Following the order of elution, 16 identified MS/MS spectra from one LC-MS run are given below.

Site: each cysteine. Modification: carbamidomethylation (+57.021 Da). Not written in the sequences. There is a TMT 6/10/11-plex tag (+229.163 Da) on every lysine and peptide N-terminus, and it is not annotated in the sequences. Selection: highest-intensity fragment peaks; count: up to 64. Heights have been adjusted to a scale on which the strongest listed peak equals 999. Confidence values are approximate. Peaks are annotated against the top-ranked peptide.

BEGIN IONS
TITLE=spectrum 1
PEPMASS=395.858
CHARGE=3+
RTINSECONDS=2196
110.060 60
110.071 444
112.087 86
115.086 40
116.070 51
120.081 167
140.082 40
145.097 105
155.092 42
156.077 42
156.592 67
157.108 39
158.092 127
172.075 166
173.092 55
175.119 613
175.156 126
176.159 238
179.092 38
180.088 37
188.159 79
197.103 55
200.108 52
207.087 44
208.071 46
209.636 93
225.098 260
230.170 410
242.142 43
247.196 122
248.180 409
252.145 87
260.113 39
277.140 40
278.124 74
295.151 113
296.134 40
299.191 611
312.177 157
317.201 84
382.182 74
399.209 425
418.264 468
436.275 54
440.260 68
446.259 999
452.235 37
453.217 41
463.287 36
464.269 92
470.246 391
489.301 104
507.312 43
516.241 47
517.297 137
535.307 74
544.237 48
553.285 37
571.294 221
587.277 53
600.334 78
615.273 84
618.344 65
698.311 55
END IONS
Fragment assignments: 175.12 -> y1; 312.18 -> y2; 156.59 -> y2²⁺; 399.21 -> y3; 200.11 -> y3²⁺; 470.25 -> y4; 571.29 -> y5; 544.24 -> b2; 615.27 -> b3; 157.11 -> y1-H2O; 158.09 -> y1-NH3; 295.15 -> y2-NH3; 382.18 -> y3-NH3; 452.24 -> y4-H2O; 453.22 -> y4-NH3; 553.29 -> y5-H2O; 446.26 -> b2-H3PO4; 517.30 -> b3-H3PO4; 618.34 -> b4-H3PO4; 698.31 -> b4-H2O; 516.24 -> a2; 587.28 -> a3; 145.10 -> internal-AT-CO; 173.09 -> internal-AT; 197.10 -> internal-SH-CO; 207.09 -> internal-SH-H2O; 225.10 -> internal-SH; 278.12 -> internal-ASH-H2O; 296.13 -> internal-ASH; 110.07 -> Imm-H; 112.09 -> Imm-R-NH3; 120.08 -> Imm-F; 230.17 -> intact tag
Plausible peptides:
- S(ph)FATASHR, 99%
From protein: Bcl-2-associated transcription factor 1 (BCLAF1, Q9NYF8)

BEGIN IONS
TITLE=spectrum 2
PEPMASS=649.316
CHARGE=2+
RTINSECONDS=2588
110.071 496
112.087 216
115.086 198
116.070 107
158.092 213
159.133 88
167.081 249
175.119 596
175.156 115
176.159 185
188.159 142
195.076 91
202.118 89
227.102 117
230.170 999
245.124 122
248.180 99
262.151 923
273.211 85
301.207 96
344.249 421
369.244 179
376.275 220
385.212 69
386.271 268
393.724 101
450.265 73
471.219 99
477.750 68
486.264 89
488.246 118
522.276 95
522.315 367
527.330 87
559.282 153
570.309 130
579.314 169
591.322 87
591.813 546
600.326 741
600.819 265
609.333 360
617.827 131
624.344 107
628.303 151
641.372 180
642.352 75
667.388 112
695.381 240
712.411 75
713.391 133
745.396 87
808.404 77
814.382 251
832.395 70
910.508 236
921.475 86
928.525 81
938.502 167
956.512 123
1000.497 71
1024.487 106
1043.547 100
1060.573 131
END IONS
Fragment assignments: 175.12 -> y1; 262.15 -> y2; 488.25 -> y4; 559.28 -> y5; 386.27 -> b1; 158.09 -> y1-NH3; 245.12 -> y2-NH3; 471.22 -> y4-NH3; 628.30 -> y6-H3PO4; 814.38 -> y7-H3PO4; 641.37 -> b3-H3PO4; 712.41 -> b4-H3PO4; 938.50 -> b6-H3PO4; 600.33 -> p-H3PO4²⁺; 112.09 -> Imm-R-NH3; 230.17 -> intact tag
Plausible peptides:
- RWS(ph)APESR, 99%
From protein: Ataxin-1 (ATXN1, P54253)

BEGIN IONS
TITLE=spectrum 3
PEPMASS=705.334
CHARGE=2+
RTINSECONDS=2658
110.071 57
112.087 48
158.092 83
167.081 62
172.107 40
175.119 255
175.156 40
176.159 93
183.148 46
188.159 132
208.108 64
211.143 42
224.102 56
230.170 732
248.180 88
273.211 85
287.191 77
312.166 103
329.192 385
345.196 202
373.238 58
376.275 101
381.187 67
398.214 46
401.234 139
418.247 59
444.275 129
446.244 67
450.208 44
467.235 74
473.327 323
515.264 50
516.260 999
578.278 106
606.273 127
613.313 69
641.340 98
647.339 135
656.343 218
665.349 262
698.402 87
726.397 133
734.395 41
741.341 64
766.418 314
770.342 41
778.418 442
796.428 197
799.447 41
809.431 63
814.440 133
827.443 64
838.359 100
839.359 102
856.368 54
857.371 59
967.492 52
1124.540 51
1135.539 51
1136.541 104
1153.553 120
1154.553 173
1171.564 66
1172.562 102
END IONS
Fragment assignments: 175.12 -> y1; 329.19 -> y3; 287.19 -> b1; 401.23 -> b2; 516.26 -> b3; 613.31 -> b4; 726.40 -> b5; 827.44 -> b6; 158.09 -> y1-NH3; 312.17 -> y3-NH3; 398.21 -> y4-H3PO4; 796.43 -> y8-H3PO4; 809.43 -> b6-H2O; 373.24 -> a2; 698.40 -> a5; 799.45 -> a6; 656.34 -> p-H3PO4²⁺; 112.09 -> Imm-R-NH3; 230.17 -> intact tag
Plausible peptides:
- GNDPLTSS(ph)PGR, 98%
From protein: DNA replication licensing factor MCM2 (MCM2, P49736)

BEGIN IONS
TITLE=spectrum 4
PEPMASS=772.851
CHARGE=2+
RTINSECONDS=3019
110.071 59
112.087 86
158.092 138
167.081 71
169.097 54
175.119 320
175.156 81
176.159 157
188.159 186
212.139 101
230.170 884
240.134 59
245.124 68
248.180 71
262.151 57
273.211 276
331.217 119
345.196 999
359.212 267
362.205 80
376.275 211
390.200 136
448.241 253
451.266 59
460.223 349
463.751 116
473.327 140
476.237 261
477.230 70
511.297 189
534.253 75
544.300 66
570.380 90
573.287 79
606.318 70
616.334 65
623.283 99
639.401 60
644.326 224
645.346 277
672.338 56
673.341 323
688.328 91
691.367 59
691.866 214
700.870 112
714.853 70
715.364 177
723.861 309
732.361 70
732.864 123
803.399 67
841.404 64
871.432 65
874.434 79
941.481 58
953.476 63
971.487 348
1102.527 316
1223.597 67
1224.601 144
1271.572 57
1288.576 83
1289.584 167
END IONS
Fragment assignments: 175.12 -> y1; 262.15 -> y2; 606.32 -> y6; 345.20 -> b1; 476.24 -> b2; 573.29 -> b3; 644.33 -> b4; 715.36 -> b5; 158.09 -> y1-NH3; 245.12 -> y2-NH3; 732.36 -> y8-H3PO4; 803.40 -> y9-H3PO4; 874.43 -> y10-H3PO4; 971.49 -> y11-H3PO4; 1102.53 -> y12-H3PO4; 841.40 -> b7-H3PO4; 448.24 -> a2; 616.33 -> a4; 723.86 -> p-H3PO4²⁺; 240.13 -> internal-PAA; 112.09 -> Imm-R-NH3; 230.17 -> intact tag
Plausible peptides:
- DMPAAGS(ph)LGSSSR, 95%
From protein: Protocadherin Fat 1 (FAT1, Q14517)

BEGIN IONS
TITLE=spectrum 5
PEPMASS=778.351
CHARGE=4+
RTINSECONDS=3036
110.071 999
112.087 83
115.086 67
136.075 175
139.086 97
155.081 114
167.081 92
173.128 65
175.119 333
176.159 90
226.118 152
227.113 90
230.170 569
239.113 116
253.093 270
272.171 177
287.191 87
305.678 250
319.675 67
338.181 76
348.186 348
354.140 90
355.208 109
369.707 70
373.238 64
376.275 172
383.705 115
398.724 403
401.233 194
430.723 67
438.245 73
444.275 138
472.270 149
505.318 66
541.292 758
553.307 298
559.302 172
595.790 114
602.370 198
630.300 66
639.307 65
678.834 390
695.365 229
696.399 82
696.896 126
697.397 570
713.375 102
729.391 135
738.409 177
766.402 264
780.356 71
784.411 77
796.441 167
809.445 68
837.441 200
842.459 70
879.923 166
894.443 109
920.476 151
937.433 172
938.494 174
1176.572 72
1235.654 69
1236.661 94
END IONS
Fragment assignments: 175.12 -> y1; 430.72 -> y7²⁺; 287.19 -> b1; 401.23 -> b2; 472.27 -> b3; 355.21 -> y3-CH4SO; 553.31 -> y5-CH4SO; 796.44 -> y7-CH4SO; 398.72 -> y7-CH4SO²⁺; 541.29 -> b4-H3PO4; 695.37 -> b6-H3PO4; 766.40 -> b7-H3PO4; 837.44 -> b8-H3PO4; 938.49 -> b9-H3PO4; 595.79 -> b11-H3PO4²⁺; 639.31 -> b12-H3PO4²⁺; 373.24 -> a2; 444.28 -> a3; 226.12 -> internal-PGA; 354.14 -> internal-THD; 110.07 -> Imm-H; 112.09 -> Imm-R-NH3; 136.08 -> Imm-Y; 230.17 -> intact tag
Plausible peptides:
- GNAS(ph)PGAATHDSLSDYGPQDSRPTPM(ox)R, 85%
- GNASPGAAT(ph)HDSLSDYGPQDSRPTPM(ox)R, 5%
The doubt is over which residue is modified.
From protein: Transcription factor 20 (TCF20, Q9UGU0)

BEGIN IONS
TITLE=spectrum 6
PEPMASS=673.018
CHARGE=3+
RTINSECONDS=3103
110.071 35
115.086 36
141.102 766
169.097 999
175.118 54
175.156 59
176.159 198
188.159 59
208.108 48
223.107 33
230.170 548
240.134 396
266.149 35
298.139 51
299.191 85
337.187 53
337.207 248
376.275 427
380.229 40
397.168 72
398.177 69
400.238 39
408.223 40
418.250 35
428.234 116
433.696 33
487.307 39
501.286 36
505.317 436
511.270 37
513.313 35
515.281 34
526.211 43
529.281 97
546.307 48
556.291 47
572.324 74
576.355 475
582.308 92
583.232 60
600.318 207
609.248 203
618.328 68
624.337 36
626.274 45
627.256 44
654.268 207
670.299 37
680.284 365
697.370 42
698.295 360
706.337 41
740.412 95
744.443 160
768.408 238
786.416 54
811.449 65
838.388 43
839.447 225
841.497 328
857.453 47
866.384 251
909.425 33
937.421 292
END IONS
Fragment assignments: 376.28 -> y1; 505.32 -> y2; 576.36 -> y3; 337.21 -> y4²⁺; 744.44 -> y5; 841.50 -> y6; 397.17 -> b1; 526.21 -> b2; 627.26 -> b3; 698.30 -> b4; 866.38 -> b6; 937.42 -> b7; 487.31 -> y2-H2O; 428.23 -> b2-H3PO4; 529.28 -> b3-H3PO4; 609.25 -> b3-H2O; 600.32 -> b4-H3PO4; 680.28 -> b4-H2O; 697.37 -> b5-H3PO4; 768.41 -> b6-H3PO4; 839.45 -> b7-H3PO4; 670.30 -> a4; 838.39 -> a6; 909.43 -> a7; 141.10 -> internal-AP-CO; 169.10 -> internal-AP; 240.13 -> internal-APA; 266.15 -> internal-PAP; 298.14 -> internal-PAE; 337.19 -> internal-PAAP; 408.22 -> internal-PAAPA; 230.17 -> intact tag
Plausible peptides:
- S(ph)ETAPAAPAAPAPAEK, 99%
From protein: Histone H1.4 (H1-4, P10412)

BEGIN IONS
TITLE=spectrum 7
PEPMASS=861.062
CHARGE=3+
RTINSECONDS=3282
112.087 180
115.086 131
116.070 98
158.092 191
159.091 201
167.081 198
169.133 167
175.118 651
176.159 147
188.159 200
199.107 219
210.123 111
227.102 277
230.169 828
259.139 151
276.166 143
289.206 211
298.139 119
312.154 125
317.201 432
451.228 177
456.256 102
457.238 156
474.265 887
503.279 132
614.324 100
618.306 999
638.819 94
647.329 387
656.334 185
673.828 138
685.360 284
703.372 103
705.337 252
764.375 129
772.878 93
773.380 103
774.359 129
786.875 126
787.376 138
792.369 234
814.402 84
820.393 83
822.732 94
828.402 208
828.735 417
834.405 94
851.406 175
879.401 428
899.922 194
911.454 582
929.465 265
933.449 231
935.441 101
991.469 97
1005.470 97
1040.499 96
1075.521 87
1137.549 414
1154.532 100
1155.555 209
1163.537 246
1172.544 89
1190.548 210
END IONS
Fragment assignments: 175.12 -> y1; 276.17 -> y2; 474.27 -> y4; 317.20 -> b1; 503.28 -> b2; 618.31 -> b3; 705.34 -> b4; 792.37 -> b5; 879.40 -> b6; 1075.52 -> b8; 1190.55 -> b9; 673.83 -> b10²⁺; 786.88 -> b12²⁺; 899.92 -> b14²⁺; 935.44 -> b15²⁺; 158.09 -> y1-NH3; 259.14 -> y2-NH3; 456.26 -> y4-H2O; 457.24 -> y4-NH3; 614.32 -> y6-H3PO4; 685.36 -> y7-H3PO4; 814.40 -> y8-H3PO4; 911.45 -> y9-H3PO4; 1040.50 -> y10-H3PO4; 1137.55 -> y11-H3PO4; 647.33 -> y12-H3PO4²⁺; 933.45 -> y18-H3PO4²⁺; 774.36 -> b5-H2O; 1172.54 -> b9-H2O; 1005.47 -> b17-H3PO4²⁺; 289.21 -> a1; 764.38 -> a5; 851.41 -> a6; 828.40 -> p-H3PO4³⁺; 199.11 -> internal-PT; 227.10 -> internal-PE; 298.14 -> internal-PEA; 312.15 -> internal-PVD; 112.09 -> Imm-R-NH3; 159.09 -> Imm-W; 230.17 -> intact tag; 787.38 -> b12²⁺ isotope; 828.74 -> p-H3PO4³⁺ isotope
Plausible peptides:
- SWDSSSPVDRPEPEAAS(ph)PTTR, 99%
From protein: Zinc finger C3HC-type protein 1 (ZC3HC1, Q86WB0)

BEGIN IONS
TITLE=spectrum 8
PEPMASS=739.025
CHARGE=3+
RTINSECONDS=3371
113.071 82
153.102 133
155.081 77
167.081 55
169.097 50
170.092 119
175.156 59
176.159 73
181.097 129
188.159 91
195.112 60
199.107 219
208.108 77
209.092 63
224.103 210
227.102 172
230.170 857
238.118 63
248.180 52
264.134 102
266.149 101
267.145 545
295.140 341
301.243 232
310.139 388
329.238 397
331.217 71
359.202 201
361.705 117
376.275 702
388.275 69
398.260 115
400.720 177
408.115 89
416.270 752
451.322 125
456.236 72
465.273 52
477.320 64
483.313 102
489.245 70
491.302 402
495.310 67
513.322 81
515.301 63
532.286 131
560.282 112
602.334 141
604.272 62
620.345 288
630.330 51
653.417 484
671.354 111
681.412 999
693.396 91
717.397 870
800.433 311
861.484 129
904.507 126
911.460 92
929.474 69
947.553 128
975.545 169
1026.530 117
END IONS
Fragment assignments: 376.28 -> y1; 477.32 -> y2; 693.40 -> y4; 861.48 -> y6; 331.22 -> b1; 515.30 -> b3; 602.33 -> b4; 671.35 -> b5-H3PO4; 230.17 -> intact tag
Plausible peptides:
- TPSSS(ph)PPIT(ph)PPASETK, 90%
From protein: Denticleless protein homolog (DTL, Q9NZJ0)

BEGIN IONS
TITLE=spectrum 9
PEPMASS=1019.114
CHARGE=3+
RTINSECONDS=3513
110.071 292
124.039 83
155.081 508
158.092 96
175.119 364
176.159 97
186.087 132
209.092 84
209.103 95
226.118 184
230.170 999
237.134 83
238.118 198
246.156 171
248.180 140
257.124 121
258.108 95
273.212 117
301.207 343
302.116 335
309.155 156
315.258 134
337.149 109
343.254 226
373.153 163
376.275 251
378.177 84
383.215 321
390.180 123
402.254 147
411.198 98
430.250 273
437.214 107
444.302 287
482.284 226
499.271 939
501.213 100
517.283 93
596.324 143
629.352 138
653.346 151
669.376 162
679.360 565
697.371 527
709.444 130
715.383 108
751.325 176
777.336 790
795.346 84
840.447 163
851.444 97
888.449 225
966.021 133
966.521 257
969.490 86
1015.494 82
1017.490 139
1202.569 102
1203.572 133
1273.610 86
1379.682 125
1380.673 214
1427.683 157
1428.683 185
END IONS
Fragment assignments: 175.12 -> y1; 246.16 -> y2; 383.22 -> y3; 482.28 -> y4; 629.35 -> y5; 888.45 -> y8; 1017.49 -> y9; 1202.57 -> y11; 1273.61 -> y12; 1427.68 -> y14; 301.21 -> b1; 430.25 -> b2; 795.35 -> b5; 158.09 -> y1-NH3; 499.27 -> b3-H3PO4; 596.32 -> b4-H3PO4; 697.37 -> b5-H3PO4; 777.34 -> b5-H2O; 851.44 -> b7-H3PO4; 273.21 -> a1; 402.25 -> a2; 155.08 -> internal-PG; 186.09 -> internal-QG; 209.10 -> internal-HA; 226.12 -> internal-PGA; 237.13 -> internal-VH; 257.12 -> internal-AQG; 258.11 -> internal-QE; 302.12 -> internal-PGM(ox); 373.15 -> internal-PGM(ox)A; 411.20 -> internal-PGAGQ; 501.21 -> internal-PGM(ox)AQ; 110.07 -> Imm-H; 230.17 -> intact tag; 1203.57 -> y11 isotope; 1428.68 -> y14 isotope
Plausible peptides:
- AES(ph)PTPGM(ox)AQGM(ox)EPGAGQEGAMFVHAR, 85%
- AESPT(ph)PGM(ox)AQGM(ox)EPGAGQEGAMFVHAR, 10%
The doubt is over which residue is modified.
From protein: Vacuolar fusion protein MON1 homolog A (MON1A, Q86VX9)

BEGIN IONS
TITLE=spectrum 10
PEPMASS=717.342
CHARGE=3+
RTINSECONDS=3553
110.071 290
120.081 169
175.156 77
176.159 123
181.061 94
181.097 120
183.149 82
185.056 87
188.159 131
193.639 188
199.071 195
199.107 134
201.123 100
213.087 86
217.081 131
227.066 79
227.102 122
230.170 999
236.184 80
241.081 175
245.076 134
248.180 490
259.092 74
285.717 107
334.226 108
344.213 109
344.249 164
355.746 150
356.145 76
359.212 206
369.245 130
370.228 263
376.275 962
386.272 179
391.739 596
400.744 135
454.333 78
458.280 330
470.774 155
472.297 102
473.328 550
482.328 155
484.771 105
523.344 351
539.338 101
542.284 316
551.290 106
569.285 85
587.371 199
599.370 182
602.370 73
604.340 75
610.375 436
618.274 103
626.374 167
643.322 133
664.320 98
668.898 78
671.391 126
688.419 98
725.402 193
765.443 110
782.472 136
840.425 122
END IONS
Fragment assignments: 376.28 -> y1; 523.34 -> y2; 610.38 -> y3; 725.40 -> y4; 840.43 -> y5; 386.27 -> b1; 193.64 -> b1²⁺; 482.33 -> b2-NH3; 334.23 -> b4-H3PO4²⁺; 782.47 -> b5-H3PO4; 391.74 -> b5-H3PO4²⁺; 484.77 -> b7-H3PO4²⁺; 542.28 -> b8-H3PO4²⁺; 664.32 -> b10-H3PO4²⁺; 120.08 -> Imm-F; 230.17 -> intact tag
Plausible peptides:
- RIVS(ph)DGEDEDDSFK, 99%
From protein: DNA excision repair protein ERCC-6-like (ERCC6L, Q2NKX8)

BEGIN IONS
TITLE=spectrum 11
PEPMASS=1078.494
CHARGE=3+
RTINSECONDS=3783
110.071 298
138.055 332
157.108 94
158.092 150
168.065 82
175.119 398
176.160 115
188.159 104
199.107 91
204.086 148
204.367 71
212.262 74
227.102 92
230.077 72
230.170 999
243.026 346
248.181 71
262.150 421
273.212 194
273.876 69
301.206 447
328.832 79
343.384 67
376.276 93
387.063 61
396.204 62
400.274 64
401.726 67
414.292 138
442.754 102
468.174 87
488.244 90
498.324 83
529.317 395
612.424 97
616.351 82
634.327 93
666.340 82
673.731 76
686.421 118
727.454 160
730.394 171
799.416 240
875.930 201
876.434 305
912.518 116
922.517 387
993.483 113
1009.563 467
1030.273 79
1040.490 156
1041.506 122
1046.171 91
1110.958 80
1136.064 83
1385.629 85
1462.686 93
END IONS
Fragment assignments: 175.12 -> y1; 262.15 -> y2; 488.24 -> y4; 1040.49 -> y9; 875.93 -> y16²⁺; 301.21 -> b1; 414.29 -> b2; 529.32 -> b3; 616.35 -> b4; 730.39 -> b5; 157.11 -> y1-H2O; 158.09 -> y1-NH3; 1462.69 -> y13-NH3; 799.42 -> b6-H3PO4; 1385.63 -> b11-H3PO4; 273.21 -> a1; 110.07 -> Imm-H; 230.17 -> intact tag; 876.43 -> y16²⁺ isotope
Plausible peptides:
- ALDSNS(ph)LENDDLSAPGREPGHFNPESR, 90%
From protein: Leucine-rich repeat flightless-interacting protein 1 (LRRFIP1, Q32MZ4)

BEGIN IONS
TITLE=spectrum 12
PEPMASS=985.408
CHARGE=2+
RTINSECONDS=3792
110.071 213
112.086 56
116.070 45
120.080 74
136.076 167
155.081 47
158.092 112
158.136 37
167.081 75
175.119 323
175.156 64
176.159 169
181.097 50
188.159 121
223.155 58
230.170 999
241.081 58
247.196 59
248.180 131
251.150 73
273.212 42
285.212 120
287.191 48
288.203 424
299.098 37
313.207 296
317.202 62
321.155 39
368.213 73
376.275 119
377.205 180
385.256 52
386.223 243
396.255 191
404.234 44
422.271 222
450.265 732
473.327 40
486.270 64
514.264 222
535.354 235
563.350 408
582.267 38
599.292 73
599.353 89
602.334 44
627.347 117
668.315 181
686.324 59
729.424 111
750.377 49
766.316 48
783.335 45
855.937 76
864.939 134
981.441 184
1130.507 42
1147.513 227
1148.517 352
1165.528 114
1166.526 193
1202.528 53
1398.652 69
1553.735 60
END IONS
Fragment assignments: 175.12 -> y1; 599.29 -> y4; 377.21 -> b1; 514.26 -> b2; 627.35 -> b3; 158.09 -> y1-NH3; 321.16 -> y2-NH3; 582.27 -> y4-NH3; 668.32 -> y5-H3PO4; 783.34 -> y6-H3PO4; 981.44 -> y8-H3PO4; 450.27 -> b2-CH4SO; 563.35 -> b3-CH4SO; 486.27 -> a2; 599.35 -> a3; 110.07 -> Imm-H; 112.09 -> Imm-R-NH3; 120.08 -> Imm-F; 136.08 -> Imm-Y; 230.17 -> intact tag
Plausible peptides:
- M(ox)HLPS(ph)PTDS(ph)NFYR, 85%
- M(ox)HLPS(ph)PT(ph)DSNFYR, 10%
The doubt is over which residue is modified.
From protein: Epidermal growth factor receptor (EGFR, P00533)

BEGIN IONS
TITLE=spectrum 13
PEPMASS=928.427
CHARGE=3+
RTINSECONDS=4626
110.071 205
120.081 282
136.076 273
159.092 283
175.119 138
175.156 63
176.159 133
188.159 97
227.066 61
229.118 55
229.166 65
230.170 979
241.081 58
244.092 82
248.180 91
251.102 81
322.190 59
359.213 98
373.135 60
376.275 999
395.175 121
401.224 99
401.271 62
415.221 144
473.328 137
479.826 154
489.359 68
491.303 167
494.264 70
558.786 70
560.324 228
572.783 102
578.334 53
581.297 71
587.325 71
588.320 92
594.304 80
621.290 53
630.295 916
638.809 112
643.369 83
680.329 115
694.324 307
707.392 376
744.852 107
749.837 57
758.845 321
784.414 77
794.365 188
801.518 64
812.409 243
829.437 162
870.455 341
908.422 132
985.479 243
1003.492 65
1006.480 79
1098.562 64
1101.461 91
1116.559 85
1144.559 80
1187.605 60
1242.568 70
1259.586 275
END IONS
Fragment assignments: 376.28 -> y1; 491.30 -> y2; 643.37 -> b4; 322.19 -> b4²⁺; 829.44 -> b6; 415.22 -> b6²⁺; 1144.56 -> b8; 572.78 -> b8²⁺; 1259.59 -> b9; 630.30 -> b9²⁺; 694.32 -> b10²⁺; 758.85 -> b11²⁺; 794.37 -> b12²⁺; 908.42 -> b14²⁺; 560.32 -> y3-H3PO4; 707.39 -> y4-H3PO4; 870.46 -> y5-H3PO4; 985.48 -> y6-H3PO4; 1098.56 -> y7-H3PO4; 812.41 -> b6-NH3; 1242.57 -> b9-NH3; 621.29 -> b9-H2O²⁺; 749.84 -> b11-H2O²⁺; 1116.56 -> a8; 229.12 -> internal-LD; 244.09 -> internal-DQ; 373.14 -> internal-EDQ; 120.08 -> Imm-F; 136.08 -> Imm-Y; 159.09 -> Imm-W; 230.17 -> intact tag
Plausible peptides:
- GRAEGEWEDQEALDYFS(ph)DK, 99%
From protein: Bcl-2-associated transcription factor 1 (BCLAF1, Q9NYF8)

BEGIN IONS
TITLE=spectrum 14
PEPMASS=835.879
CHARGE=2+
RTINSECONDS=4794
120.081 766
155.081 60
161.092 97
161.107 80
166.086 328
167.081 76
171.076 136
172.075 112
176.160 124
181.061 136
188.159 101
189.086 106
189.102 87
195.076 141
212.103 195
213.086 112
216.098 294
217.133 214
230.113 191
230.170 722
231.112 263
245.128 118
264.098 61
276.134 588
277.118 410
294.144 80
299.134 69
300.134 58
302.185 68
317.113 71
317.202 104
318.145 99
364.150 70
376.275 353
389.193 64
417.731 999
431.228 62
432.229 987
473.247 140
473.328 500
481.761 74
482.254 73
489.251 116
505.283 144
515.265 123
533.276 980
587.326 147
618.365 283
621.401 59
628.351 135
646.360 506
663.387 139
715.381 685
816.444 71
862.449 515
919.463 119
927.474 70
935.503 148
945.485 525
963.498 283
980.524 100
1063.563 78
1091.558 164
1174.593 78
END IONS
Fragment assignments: 166.09 -> y1; 294.14 -> y2; 317.20 -> b1; 432.23 -> b2; 533.28 -> b3; 646.36 -> b4; 276.13 -> y2-H2O; 277.12 -> y2-NH3; 364.15 -> y3-NH3; 515.27 -> b3-H2O; 628.35 -> b4-H2O; 715.38 -> b5-H3PO4; 862.45 -> b6-H3PO4; 963.50 -> b7-H3PO4; 1091.56 -> b8-H3PO4; 505.28 -> a3; 618.37 -> a4; 161.09 -> internal-TS-CO; 171.08 -> internal-TS-H2O; 189.09 -> internal-TS; 212.10 -> internal-TQ-H2O; 216.10 -> internal-SQ; 230.11 -> internal-TQ; 120.08 -> Imm-F; 230.17 -> intact tag
Plausible peptides:
- SDTIS(ph)FTQTSQF, 90%
- SDTISFT(ph)QTSQF, 5%
The doubt is over which residue is modified.
From protein: Excitatory amino acid transporter 3 (SLC1A1, P43005)

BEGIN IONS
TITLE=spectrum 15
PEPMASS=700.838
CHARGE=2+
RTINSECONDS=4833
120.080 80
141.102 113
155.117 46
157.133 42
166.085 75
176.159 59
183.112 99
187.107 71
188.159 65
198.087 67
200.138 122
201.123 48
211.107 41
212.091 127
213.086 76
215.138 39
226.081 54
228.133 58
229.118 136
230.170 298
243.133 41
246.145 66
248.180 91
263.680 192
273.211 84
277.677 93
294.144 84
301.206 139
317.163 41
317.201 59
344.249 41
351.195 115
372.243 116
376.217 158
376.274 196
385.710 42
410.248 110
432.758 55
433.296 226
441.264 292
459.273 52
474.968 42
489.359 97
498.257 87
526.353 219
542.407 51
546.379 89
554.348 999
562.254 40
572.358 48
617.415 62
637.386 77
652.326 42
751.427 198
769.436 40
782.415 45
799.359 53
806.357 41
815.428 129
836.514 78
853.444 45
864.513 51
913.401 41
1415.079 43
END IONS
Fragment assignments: 246.15 -> y2; 301.21 -> b1; 372.24 -> b2; 652.33 -> b4; 799.36 -> b5; 913.40 -> b6; 228.13 -> y2-H2O; 229.12 -> y2-NH3; 441.26 -> b3-H3PO4; 554.35 -> b4-H3PO4; 815.43 -> b6-H3PO4; 273.21 -> a1; 344.25 -> a2; 230.17 -> intact tag
Plausible peptides:
- AAS(ph)LM(ox)NLENI, 99%
From protein: Sodium channel and clathrin linker 1 (SCLT1, Q96NL6)

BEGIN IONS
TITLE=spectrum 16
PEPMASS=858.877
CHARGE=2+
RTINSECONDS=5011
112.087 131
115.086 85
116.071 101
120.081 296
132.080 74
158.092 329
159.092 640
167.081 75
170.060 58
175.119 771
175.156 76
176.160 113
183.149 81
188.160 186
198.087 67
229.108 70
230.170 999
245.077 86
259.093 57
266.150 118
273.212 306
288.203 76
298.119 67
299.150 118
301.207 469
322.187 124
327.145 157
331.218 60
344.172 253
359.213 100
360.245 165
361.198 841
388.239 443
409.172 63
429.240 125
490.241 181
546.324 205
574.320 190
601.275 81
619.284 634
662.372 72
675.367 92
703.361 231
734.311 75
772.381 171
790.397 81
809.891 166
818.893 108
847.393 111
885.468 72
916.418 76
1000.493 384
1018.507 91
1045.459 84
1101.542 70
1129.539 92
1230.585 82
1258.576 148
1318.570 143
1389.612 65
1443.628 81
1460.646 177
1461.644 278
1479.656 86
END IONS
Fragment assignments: 175.12 -> y1; 361.20 -> y2; 490.24 -> y3; 619.28 -> y4; 734.31 -> y5; 847.39 -> y6; 301.21 -> b1; 388.24 -> b2; 574.32 -> b3; 703.36 -> b4; 158.09 -> y1-NH3; 344.17 -> y2-NH3; 601.28 -> y4-H2O; 916.42 -> y7-H3PO4; 1045.46 -> y8-H3PO4; 1318.57 -> y10-H3PO4; 772.38 -> b5-H3PO4; 885.47 -> b6-H3PO4; 1000.49 -> b7-H3PO4; 1129.54 -> b8-H3PO4; 1258.58 -> b9-H3PO4; 273.21 -> a1; 360.25 -> a2; 546.32 -> a3; 675.37 -> a4; 809.89 -> p-H3PO4²⁺; 245.08 -> internal-DE; 259.09 -> internal-EE; 112.09 -> Imm-R-NH3; 159.09 -> Imm-W; 230.17 -> intact tag
Plausible peptides:
- ASWES(ph)LDEEWR, 99%
From protein: Cdc42 effector protein 1 (CDC42EP1, Q00587)

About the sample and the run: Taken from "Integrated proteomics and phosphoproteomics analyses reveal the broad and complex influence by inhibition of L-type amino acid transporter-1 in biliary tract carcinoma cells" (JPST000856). In terms of species, the sample is from Homo sapiens. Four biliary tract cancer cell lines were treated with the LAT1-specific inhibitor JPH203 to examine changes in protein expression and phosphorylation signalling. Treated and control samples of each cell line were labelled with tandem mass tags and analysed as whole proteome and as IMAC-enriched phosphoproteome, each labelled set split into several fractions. Recorded for this sample: strain: KKU-100; material: biliary tract cancer cells; extract: IMAC phosphopeptide enrichment. Protease: trypsin. The experiment used Q Exactive as its mass spectrometer.